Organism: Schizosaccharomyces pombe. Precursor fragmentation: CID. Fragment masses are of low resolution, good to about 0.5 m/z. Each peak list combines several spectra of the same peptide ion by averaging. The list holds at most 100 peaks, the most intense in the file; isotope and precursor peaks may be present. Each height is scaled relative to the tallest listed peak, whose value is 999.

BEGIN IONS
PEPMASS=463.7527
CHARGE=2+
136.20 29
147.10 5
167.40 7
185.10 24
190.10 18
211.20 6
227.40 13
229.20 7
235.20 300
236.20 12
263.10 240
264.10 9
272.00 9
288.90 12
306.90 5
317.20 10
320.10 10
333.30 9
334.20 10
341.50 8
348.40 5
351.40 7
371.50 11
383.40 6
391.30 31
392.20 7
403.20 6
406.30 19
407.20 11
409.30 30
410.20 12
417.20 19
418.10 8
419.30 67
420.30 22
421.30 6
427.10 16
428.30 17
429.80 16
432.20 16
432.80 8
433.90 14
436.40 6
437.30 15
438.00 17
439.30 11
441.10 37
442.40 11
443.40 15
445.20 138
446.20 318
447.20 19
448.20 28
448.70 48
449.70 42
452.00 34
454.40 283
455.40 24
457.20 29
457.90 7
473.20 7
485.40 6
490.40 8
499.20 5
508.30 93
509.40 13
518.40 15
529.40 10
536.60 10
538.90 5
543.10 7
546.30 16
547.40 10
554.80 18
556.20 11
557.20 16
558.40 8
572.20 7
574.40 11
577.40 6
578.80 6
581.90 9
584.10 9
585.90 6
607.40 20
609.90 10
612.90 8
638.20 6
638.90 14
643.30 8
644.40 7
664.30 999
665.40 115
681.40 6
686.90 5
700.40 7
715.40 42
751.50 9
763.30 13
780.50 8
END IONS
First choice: YVGVVFDK
Confidence: 0.99
Modified residues: none
Chemical formula: C45H67N9O12
Theoretical neutral mass: 925.4909 Da
From protein: Large ribosomal subunit protein bL27m (mrp7, Q9HDV5)
Species: Schizosaccharomyces pombe
Fragment annotation:
y6: 664.30
a2: 235.20
b2: 263.10
b6: 665.40
y4: 508.30
b4: 419.30
y3: 409.30
b4 M+1: 420.30
y5: 607.40
y4 M+1: 509.40